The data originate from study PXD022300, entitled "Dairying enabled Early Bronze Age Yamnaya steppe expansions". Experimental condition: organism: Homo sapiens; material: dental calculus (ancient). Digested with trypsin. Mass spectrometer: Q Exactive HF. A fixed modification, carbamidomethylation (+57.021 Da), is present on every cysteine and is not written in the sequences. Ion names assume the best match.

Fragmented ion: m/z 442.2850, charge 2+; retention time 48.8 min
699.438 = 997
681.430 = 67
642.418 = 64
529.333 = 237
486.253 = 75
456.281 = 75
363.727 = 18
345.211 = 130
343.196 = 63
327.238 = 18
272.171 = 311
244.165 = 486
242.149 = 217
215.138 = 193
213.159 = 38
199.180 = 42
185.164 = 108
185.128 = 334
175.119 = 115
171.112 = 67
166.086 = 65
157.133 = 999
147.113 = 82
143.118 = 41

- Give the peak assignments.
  [(143.118, "internal-LG-CO"), (147.113, "y1"), (157.133, "a2"), (171.112, "internal-LG"), (185.128, "b2"), (215.138, "internal-LT"), (242.149, "b3"), (244.165, "y2"), (345.211, "y3"), (529.333, "y5"), (642.418, "y6"), (681.430, "y7-H2O"), (699.438, "y7")]

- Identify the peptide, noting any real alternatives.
  ALGLALTPK
Confidence in the match: 99%

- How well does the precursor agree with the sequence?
  Error in ppm: +1.8 (calculated m/z 442.2842).

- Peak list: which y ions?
  y1, y2, y3, y5, y6 and y7.